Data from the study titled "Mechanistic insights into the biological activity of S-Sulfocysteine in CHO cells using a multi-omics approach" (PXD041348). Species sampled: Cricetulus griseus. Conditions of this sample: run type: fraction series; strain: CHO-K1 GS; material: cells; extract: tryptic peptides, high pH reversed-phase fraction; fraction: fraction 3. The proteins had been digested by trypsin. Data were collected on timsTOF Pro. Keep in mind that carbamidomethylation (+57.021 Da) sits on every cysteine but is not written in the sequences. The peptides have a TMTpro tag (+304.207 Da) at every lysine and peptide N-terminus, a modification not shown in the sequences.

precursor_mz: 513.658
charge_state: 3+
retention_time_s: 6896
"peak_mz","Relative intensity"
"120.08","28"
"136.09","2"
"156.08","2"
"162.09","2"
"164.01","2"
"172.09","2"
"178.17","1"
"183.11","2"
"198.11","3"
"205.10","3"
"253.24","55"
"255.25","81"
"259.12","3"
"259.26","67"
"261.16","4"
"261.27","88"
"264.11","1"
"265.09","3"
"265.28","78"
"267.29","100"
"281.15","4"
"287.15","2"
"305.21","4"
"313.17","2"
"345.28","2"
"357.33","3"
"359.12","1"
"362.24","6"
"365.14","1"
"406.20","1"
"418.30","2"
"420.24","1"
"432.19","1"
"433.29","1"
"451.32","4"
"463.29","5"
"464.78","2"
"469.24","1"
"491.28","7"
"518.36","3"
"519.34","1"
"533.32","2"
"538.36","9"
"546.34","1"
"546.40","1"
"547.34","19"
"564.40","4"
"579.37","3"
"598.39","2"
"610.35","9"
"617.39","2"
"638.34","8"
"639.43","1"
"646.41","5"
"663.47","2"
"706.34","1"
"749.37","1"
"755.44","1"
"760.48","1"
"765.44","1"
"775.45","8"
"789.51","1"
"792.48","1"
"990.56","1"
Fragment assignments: [(305.21, "cleaved tag"), (418.30, "b1"), (451.32, "y1"), (519.34, "a2"), (547.34, "b2"), (564.40, "y2"), (646.41, "b3"), (663.47, "y3"), (775.45, "b4")]
Potential peptides:
#1 LEVETVIK (90%)
Modified residues: only the fixed ones
Monoisotopic mass: 1537.9576 Da
Share of listed intensity explained: 7%
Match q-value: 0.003
Neutral mass: 1537.952 Da
Order taken from the database: none